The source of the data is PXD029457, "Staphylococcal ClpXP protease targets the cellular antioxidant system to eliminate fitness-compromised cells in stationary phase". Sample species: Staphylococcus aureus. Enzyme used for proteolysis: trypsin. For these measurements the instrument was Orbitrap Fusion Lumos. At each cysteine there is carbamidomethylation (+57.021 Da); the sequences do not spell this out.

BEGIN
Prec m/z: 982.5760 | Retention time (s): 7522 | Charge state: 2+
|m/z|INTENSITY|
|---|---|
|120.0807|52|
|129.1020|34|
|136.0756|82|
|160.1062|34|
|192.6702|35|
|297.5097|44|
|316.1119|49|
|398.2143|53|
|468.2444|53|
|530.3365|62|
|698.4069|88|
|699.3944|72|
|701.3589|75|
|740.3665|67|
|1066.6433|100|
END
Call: DGVLTLVSLPSAIPNGAVIK 60%; alternatively anything else 40%
Ions assigned:
129.1020,y1-H2O
468.2444,b5-H2O
698.4069,b7
1066.6433,y11